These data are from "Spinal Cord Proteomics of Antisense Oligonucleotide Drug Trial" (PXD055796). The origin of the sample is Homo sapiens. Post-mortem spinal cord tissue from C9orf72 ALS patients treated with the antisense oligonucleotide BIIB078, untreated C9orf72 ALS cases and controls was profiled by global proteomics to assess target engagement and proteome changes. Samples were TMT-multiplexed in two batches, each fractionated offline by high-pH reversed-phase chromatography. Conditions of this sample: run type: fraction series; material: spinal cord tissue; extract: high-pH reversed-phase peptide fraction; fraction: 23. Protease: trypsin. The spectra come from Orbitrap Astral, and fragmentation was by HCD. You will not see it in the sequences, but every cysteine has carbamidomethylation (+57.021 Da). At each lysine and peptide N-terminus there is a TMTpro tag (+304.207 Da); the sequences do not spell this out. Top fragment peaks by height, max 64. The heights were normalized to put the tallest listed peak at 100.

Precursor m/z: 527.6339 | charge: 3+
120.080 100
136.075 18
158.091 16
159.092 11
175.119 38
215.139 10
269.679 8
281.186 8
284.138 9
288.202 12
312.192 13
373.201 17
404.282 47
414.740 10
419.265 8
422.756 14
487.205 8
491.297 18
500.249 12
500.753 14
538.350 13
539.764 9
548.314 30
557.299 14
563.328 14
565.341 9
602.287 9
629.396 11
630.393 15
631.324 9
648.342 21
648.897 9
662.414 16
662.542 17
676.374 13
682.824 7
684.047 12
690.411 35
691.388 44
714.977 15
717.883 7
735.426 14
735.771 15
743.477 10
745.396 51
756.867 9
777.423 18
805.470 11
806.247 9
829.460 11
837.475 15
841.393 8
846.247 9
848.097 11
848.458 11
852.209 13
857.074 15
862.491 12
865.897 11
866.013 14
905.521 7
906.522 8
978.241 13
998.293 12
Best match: WGQTLQFQLR [high, 99%]
PTMs: only the fixed ones
Theoretical neutral mass: 1579.8796 Da
Precursor mass error: +0.2 ppm
Explained intensity: 32%
From protein: 1-phosphatidylinositol 4,5-bisphosphate phosphodiesterase delta-3 (PLCD3, Q8N3E9)
Stretches of unproven order: F7-Q8
Fragment annotation:
120.080 100 F immonium
136.075 18 unassigned
158.091 16 y(1)-NH3
159.092 11 W immonium
175.119 38 y(1)
215.139 10 unassigned
269.679 8 unassigned
281.186 8 unassigned
284.138 9 unassigned
288.202 12 y(2)
312.192 13 unassigned
373.201 17 unassigned
404.282 47 unassigned
414.740 10 unassigned
419.265 8 unassigned
422.756 14 unassigned
487.205 8 unassigned
491.297 18 b(1)
500.249 12 unassigned
500.753 14 unassigned
538.350 13 unassigned
539.764 9 unassigned
548.314 30 b(2)
557.299 14 unassigned
563.328 14 y(4)
565.341 9 unassigned
602.287 9 unassigned
629.396 11 unassigned
630.393 15 unassigned
631.324 9 unassigned
648.342 21 unassigned
648.897 9 unassigned
662.414 16 unassigned
662.542 17 unassigned
676.374 13 b(3)
682.824 7 unassigned
684.047 12 unassigned
690.411 35 unassigned
691.388 44 y(5)
714.977 15 unassigned
717.883 7 unassigned
735.426 14 unassigned
735.771 15 unassigned
743.477 10 unassigned
745.396 51 unassigned
756.867 9 unassigned
777.423 18 b(4)
805.470 11 unassigned
806.247 9 unassigned
829.460 11 unassigned
837.475 15 unassigned
841.393 8 unassigned
846.247 9 unassigned
848.097 11 unassigned
848.458 11 unassigned
852.209 13 unassigned
857.074 15 unassigned
862.491 12 unassigned
865.897 11 unassigned
866.013 14 unassigned
905.521 7 y(7)
906.522 8 y(7) 13C
978.241 13 unassigned
998.293 12 unassigned
Further peaks fit a co-eluting peptide: VTGQFPWSSLR/3 at m/z 527.96, with y(5) 648.342, b(4) 690.411, y(6) 745.396, b(5) 837.475